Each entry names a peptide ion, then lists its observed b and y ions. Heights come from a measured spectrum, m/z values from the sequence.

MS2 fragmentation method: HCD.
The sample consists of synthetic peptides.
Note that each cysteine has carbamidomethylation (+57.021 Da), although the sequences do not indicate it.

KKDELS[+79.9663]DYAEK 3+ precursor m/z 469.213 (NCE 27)
129.102 <94.0> [b2++]
147.113 <84.0> [y1+]
255.632 <14.0> [y4++]
257.197 <7.0> [b2+]
276.155 <37.0> [y2+]
307.679 <17.0> [b5++]
347.193 <77.0> [y3+]
372.224 <17.0> [b3+]
453.186 <8.0> [y7++]
501.267 <22.0> [b4+]
510.256 <100.0> [y4+]
614.351 <11.0> [b5+]
625.283 <49.0> [y5+]
639.268 <15.0> [y10++]
792.281 <26.0> [y6+]

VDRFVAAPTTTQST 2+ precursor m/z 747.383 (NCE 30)
120.066 <5.0> [y1+]
207.098 <10.0> [y2+]
335.156 <7.0> [y3+]
371.204 <5.0> [b3+]
380.211 <1.0> [b7++]
428.737 <6.0> [b8++]
436.204 <3.0> [y4+]
479.261 <5.0> [b9++]
518.272 <3.0> [b4+]
529.785 <3.0> [b10++]
537.251 <2.0> [y5+]
617.341 <16.0> [b5+]
638.299 <2.0> [y6+]
687.854 <6.0> [b13++]
688.378 <28.0> [b6+]
735.352 <24.0> [y7+]
759.415 <100.0> [b7+]
806.389 <6.0> [y8+]
856.468 <2.0> [b8+]
957.515 <18.0> [b9+]
1058.563 <17.0> [b10+]
1159.611 <14.0> [b11+]
1287.669 <12.0> [b12+]

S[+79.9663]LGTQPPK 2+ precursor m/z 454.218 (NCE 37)
147.113 <6.0> [y1+]
244.166 <23.0> [y2+]
281.090 <2.0> [b2+]
341.218 <100.0> [y3+]
570.325 <6.0> [y5+]
627.346 <31.0> [y6+]
740.430 <3.0> [y7+]